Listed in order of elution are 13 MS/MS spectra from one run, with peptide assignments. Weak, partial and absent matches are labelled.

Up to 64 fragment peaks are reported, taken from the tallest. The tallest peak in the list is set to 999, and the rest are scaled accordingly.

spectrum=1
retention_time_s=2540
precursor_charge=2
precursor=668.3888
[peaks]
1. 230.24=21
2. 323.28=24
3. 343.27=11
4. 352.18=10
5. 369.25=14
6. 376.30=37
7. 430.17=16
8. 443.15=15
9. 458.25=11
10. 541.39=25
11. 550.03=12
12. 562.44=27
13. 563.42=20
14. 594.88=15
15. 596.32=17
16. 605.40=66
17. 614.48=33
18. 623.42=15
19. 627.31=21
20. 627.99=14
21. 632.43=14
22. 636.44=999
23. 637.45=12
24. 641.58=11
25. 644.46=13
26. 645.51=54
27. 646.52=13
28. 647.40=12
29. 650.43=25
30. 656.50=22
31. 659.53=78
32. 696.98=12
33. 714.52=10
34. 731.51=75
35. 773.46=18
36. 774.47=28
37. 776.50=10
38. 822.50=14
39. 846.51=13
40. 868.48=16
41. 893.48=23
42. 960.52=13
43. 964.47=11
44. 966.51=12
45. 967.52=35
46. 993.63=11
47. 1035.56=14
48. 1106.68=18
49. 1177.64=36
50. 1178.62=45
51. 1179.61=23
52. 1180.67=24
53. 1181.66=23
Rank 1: [+229.1629]-AGTLSDWK[+229.1629] (confidence 55%) / [+229.1629]-LM[+15.9949]DQNLK[+229.1629] (confidence 10%)
Peak labels, assuming the first: y1 (376.30); y2 (562.44); b6 (774.47)

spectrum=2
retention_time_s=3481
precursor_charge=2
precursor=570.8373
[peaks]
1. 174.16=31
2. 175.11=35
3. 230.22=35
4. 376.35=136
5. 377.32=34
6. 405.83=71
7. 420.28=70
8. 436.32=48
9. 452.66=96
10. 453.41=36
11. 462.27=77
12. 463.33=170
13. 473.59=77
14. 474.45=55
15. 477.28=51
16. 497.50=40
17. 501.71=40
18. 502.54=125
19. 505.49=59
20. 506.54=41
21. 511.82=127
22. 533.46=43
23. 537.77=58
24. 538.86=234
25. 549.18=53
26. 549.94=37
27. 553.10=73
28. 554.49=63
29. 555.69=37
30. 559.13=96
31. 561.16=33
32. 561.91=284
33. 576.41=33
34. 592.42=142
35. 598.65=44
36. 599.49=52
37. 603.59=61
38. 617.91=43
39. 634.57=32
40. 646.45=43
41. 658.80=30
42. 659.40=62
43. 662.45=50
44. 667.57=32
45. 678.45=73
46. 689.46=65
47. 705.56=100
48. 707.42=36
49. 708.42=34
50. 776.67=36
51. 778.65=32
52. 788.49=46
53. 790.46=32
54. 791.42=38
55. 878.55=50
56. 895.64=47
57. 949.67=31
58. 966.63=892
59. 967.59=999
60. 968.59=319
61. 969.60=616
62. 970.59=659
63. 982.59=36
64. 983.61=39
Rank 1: no reliable match

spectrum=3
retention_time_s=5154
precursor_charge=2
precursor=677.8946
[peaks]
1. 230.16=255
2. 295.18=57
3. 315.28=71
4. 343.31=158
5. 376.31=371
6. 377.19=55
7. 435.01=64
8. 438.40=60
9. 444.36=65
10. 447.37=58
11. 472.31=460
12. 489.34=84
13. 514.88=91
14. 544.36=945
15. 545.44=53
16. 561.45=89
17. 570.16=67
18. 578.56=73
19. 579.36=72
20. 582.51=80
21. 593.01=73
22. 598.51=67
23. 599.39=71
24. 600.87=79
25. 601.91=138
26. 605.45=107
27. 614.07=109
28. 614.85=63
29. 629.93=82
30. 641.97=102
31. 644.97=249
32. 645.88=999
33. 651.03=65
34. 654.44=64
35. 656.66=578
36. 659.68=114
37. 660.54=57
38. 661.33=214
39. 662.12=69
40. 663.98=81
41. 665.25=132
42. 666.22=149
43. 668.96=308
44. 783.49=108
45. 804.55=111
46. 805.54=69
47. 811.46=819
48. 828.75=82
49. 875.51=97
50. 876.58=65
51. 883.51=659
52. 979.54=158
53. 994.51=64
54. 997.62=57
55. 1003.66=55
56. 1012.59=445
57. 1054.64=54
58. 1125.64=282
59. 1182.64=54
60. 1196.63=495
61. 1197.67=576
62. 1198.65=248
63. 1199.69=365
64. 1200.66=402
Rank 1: [+229.1629]-MSSYLPAK[+229.1629] (confidence 35%)
Peak labels: y1 (376.31); y1 13C (377.19); y2 (447.37); y3 (544.36); y3 13C (545.44); prec-H2O++ (668.96); a5 (783.49); b5 (811.46); b7 (979.54); y7 (994.51)

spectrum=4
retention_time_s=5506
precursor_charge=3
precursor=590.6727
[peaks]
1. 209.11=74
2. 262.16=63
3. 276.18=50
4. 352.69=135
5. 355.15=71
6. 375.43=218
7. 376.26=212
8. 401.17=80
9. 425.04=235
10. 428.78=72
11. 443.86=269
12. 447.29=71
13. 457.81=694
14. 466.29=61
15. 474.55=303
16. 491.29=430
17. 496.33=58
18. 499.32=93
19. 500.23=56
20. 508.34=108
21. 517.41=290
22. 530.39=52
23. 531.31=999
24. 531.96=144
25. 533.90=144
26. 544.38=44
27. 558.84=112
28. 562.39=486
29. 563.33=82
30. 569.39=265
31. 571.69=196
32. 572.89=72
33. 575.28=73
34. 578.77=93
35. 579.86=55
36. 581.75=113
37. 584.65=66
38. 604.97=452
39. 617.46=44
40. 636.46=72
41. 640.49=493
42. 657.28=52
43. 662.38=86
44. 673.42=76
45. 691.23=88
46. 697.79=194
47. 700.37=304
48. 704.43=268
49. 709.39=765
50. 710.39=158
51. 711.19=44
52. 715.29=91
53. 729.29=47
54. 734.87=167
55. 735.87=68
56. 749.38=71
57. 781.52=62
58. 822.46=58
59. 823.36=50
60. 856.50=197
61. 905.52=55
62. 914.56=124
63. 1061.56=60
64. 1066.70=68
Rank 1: not identified

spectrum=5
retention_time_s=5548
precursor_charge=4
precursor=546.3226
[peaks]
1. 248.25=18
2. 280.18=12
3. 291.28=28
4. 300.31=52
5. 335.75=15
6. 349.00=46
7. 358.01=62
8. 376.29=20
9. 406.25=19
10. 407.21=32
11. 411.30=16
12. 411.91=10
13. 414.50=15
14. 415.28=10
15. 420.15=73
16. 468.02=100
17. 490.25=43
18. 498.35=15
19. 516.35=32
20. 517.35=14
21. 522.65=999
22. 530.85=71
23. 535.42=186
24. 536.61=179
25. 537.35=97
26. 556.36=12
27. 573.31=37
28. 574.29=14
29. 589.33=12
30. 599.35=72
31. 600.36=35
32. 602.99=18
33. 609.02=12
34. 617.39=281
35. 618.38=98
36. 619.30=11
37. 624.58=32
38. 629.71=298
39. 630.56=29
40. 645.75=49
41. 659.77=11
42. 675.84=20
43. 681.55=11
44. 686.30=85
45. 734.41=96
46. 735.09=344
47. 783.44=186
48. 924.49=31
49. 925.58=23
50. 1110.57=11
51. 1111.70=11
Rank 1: no peptide assigned

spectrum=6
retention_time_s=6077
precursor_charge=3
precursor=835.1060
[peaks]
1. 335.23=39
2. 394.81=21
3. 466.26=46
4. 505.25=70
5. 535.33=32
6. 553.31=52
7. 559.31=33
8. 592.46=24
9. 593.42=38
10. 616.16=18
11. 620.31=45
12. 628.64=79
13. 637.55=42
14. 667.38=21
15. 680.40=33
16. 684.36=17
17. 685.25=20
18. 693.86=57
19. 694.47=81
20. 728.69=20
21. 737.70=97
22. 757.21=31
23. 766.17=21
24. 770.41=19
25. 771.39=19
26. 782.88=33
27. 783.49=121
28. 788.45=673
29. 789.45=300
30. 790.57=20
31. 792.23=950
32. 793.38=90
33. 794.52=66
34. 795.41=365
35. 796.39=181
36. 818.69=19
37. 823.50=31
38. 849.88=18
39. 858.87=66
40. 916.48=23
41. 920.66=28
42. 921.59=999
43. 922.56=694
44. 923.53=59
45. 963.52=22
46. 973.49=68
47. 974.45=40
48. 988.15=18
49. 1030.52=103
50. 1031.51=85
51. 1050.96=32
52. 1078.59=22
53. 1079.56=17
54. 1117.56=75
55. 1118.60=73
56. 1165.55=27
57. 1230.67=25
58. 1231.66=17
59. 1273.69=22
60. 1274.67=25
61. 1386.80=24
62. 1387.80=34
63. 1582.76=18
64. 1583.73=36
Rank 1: [+229.1629]-TVYSLQPPSALSGGQPADTQTR (confidence 99%)
Peak labels: y7++ (394.81); y4 (505.25); y11++ (559.31); b3 (593.42); y5 (620.31); b4 (680.40); b11++ (693.86); b12++ (737.70); b13++ (766.17); y16-H2O++ (782.88); y7 (788.45); y7 13C (789.45); y16++ (792.23); y8 (916.48); b6 (921.59); b6 13C (922.56); y9 (973.49); y9 13C (974.45); y10 (1030.52); y10 13C (1031.51); y11 (1117.56); y12 (1230.67); y12 13C (1231.66); b10 (1273.69); b11 (1386.80); y16 (1582.76)

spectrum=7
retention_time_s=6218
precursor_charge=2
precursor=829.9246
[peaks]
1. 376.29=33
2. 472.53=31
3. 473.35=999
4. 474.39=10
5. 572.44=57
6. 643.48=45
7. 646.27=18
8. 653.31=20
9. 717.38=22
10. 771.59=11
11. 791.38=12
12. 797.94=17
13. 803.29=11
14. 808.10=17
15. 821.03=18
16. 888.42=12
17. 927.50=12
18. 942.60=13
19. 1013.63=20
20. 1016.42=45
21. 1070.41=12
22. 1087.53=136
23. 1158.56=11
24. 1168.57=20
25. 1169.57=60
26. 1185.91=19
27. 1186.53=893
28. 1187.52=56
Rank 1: none found

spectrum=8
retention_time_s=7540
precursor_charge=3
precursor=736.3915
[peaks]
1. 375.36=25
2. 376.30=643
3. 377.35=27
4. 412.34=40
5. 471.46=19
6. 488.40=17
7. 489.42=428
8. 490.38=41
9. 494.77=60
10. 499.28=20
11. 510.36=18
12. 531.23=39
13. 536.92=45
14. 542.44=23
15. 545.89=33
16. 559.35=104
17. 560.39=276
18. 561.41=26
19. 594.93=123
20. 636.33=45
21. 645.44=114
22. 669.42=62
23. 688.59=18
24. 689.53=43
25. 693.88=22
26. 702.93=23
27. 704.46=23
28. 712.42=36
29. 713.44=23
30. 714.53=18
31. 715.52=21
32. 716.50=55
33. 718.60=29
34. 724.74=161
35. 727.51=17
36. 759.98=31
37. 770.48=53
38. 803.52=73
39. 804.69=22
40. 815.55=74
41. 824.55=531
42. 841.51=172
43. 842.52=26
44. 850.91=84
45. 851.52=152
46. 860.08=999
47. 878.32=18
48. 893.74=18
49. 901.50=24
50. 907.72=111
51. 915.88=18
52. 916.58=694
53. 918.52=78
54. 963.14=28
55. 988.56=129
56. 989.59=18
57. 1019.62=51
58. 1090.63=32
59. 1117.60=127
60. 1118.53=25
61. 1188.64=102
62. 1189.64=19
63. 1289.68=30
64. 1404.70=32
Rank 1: [+229.1629]-GPDGLTAFEATDNQAIK[+229.1629] picked at isotope +1 (confidence 90%)
Peak labels: y1 (376.30); y1 13C (377.35); y2 (489.42); y2 13C (490.38); b8++ (494.77); b3 (499.28); y3-H2O (542.44); b9++ (559.35); y3 (560.39); y3 13C (561.41); b10++ (594.93); b11-H2O++ (636.33); b11++ (645.44); b5 (669.42); b12-H2O++ (693.88); b12++ (702.93); b13++ (759.98); b6 (770.48); b7 (841.51); b7 13C (842.52); b15-H2O++ or b15-NH3++ (850.91); b8 (988.56); b8 13C (989.59); b9 (1117.60); b9 13C (1118.53); b10 (1188.64); b10 13C (1189.64); b11 (1289.68); b12 (1404.70)

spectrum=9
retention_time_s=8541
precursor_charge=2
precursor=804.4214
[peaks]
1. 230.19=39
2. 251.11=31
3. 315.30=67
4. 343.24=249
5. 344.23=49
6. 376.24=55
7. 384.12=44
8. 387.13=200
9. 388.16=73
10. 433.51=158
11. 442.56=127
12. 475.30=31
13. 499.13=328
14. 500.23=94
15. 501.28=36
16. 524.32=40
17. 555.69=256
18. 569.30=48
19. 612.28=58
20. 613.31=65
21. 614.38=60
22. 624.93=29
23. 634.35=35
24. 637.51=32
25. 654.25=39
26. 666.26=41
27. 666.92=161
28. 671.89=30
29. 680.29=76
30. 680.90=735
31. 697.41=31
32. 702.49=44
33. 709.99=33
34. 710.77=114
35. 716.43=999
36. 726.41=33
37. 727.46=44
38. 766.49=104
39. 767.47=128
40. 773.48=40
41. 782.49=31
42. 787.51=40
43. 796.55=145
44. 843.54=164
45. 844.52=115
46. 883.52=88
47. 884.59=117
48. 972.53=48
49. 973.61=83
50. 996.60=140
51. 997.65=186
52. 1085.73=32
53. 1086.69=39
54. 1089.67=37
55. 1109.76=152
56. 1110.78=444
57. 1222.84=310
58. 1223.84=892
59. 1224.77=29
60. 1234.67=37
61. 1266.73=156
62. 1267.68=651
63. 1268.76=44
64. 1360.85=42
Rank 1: no reliable match

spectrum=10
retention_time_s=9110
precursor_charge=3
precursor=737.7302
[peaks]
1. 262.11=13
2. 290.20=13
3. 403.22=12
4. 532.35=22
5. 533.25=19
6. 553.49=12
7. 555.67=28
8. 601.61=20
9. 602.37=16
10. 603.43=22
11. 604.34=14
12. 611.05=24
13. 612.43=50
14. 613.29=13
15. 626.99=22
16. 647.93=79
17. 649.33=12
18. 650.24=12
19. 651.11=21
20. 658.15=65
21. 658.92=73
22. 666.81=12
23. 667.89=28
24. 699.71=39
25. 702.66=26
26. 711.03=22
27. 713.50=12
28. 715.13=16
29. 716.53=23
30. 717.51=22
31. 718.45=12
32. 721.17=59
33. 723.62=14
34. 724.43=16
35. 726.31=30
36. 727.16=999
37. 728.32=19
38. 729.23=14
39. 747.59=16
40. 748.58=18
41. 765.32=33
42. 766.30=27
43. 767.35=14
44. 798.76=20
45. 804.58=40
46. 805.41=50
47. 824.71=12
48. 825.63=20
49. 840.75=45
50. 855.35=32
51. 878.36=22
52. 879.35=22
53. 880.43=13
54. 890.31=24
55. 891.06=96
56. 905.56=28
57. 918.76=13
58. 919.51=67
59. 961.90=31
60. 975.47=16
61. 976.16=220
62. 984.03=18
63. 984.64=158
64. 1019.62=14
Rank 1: unassigned

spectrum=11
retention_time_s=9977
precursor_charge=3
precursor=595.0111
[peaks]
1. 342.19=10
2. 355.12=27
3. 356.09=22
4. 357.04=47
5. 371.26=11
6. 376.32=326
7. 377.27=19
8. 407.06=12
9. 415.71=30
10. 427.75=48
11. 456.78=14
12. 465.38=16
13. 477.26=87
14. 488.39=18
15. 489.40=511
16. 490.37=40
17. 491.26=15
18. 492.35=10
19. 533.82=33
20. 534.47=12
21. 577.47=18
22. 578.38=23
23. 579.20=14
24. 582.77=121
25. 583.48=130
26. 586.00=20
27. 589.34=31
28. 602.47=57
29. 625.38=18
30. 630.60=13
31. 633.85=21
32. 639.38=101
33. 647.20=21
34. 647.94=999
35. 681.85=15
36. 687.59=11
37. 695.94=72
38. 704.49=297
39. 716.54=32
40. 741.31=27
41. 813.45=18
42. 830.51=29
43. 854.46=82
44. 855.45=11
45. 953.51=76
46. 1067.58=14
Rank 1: no confident match

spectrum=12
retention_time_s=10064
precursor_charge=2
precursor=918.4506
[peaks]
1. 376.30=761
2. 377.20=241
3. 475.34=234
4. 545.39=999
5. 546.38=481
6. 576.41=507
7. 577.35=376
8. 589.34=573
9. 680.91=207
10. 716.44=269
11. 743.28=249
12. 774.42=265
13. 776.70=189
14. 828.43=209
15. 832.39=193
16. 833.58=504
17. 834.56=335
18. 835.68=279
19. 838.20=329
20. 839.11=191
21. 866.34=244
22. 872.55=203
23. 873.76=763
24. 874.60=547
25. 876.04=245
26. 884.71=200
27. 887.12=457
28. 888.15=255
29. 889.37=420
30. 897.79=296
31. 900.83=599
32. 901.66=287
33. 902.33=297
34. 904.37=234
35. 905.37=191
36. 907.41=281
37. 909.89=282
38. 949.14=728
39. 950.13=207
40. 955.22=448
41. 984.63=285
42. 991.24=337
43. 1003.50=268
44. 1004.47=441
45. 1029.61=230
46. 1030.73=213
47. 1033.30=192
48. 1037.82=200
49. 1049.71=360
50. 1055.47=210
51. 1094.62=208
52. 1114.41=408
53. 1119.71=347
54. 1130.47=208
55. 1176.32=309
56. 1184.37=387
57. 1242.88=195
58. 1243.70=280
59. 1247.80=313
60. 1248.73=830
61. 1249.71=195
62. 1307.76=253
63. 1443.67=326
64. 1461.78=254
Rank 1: unassigned

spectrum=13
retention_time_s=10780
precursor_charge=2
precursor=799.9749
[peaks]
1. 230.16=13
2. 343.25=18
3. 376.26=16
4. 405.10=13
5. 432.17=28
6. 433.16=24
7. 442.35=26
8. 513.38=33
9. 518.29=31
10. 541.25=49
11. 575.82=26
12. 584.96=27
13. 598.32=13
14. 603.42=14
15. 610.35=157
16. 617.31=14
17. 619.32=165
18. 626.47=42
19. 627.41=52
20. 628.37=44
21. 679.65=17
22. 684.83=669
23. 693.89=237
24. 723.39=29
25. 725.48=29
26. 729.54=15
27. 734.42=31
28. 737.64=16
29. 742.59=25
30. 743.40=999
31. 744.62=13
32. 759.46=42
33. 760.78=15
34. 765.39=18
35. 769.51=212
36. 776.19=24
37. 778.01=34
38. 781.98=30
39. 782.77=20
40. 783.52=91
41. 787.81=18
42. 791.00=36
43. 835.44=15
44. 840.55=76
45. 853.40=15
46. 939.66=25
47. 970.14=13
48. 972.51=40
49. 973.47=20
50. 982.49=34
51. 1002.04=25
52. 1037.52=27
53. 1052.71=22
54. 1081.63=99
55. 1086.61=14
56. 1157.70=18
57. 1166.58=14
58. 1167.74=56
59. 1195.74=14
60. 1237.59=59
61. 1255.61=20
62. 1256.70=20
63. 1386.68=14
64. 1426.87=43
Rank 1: no reliable match

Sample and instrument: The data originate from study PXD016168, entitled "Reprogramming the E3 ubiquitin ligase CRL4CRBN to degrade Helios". Sample source (organism): Homo sapiens. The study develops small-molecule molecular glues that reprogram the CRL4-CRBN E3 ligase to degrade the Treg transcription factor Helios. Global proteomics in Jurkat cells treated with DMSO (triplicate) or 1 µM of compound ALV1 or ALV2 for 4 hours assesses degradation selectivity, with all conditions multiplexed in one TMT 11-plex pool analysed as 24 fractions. The sample: run type: fraction series; strain: Jurkat; material: cells; health: T-cell acute lymphoblastic leukemia cell line; time: 4 hours; tmt channels: vehicle (DMSO) x3, ALV1 1 µM, ALV2 1 µM; fraction: 9. Enzymatic digestion was performed using trypsin. Instrument: Orbitrap Fusion Lumos, CID. Fragment m/z values are accurate only to about 0.5.